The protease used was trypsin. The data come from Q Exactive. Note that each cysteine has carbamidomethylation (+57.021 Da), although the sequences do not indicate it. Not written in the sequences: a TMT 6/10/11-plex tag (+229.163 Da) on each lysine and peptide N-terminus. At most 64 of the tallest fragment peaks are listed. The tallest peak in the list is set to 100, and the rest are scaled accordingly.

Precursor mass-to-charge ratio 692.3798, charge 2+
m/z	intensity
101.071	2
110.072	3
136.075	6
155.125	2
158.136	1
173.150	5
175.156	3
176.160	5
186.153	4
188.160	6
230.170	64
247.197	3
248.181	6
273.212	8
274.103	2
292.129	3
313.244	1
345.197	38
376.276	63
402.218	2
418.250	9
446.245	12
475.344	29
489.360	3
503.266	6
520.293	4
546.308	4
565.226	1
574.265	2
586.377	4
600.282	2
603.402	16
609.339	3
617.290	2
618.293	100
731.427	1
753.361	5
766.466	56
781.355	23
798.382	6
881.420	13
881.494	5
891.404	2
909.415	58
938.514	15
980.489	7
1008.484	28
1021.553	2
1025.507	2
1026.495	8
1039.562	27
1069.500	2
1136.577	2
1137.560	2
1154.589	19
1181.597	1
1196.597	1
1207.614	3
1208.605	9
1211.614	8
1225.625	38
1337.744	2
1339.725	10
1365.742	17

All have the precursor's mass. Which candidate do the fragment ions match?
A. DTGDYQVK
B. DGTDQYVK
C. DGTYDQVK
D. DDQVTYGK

Option: A; peptide: DTGDYQVK.

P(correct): 99%
Interpreted peaks: b4 = 618.293, tag ion = 230.170, y1 = 376.276, b6 = 909.415, y4 = 766.466, b1 = 345.197, y2 = 475.344, b7 = 1008.484, y7 = 1039.562, b5 = 781.355, y3 = 603.402, y6 = 938.514, a6 = 881.420, b2 = 446.245, a2 = 418.250, a7 = 980.489, b3 = 503.266, immonium Y = 136.075, a5 = 753.361, y5 = 881.494, y3-NH3 = 586.377, int. YQ = 292.129, b4-H2O = 600.282, int. TGD = 274.103, immonium Q = 101.071, b6-H2O = 891.404, y7-H2O = 1021.553